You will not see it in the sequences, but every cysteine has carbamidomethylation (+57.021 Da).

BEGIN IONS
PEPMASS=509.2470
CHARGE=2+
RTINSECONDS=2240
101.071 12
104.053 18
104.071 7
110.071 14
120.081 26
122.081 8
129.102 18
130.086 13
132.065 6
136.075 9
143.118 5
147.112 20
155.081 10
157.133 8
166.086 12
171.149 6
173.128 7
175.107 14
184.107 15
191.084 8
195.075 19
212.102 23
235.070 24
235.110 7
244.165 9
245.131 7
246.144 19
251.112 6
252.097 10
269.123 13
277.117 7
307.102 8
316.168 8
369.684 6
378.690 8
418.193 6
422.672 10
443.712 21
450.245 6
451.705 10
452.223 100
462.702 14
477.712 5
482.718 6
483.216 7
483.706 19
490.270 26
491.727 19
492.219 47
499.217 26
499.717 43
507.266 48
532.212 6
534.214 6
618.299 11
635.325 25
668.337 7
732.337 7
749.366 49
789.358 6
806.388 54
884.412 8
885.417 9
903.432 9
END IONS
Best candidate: NPGNQGRQF (99%)
Modified residues: none
Calculated monoisotopic mass: 1016.4788 Da
Taxon: Homo sapiens
Observed mass: 1016.479 Da
Residues the ladder does not order: R7-Q8
Matched peaks:
452.223,y8^2+
806.388,y7
749.366,y6
507.266,y4
120.081,immonium F
635.325,y5
212.102,b2
443.712,y8-17^2+
195.075,b2-17
184.107,a2
269.123,b3
166.086,y1
101.071,immonium Q
618.299,y5-17
155.081,PG internal
252.097,b3-17
903.432,y8
277.117,y2-17
732.337,y6-17
789.358,y7-17
450.245,y3
251.112,b3-18
418.193,b8-17^2+

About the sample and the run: Material from Homo sapiens was analysed. Recorded for this sample: material: colorectal tissue, microdissected cells (FFPE); clinical group: normal mucosa. Fragmented using HCD.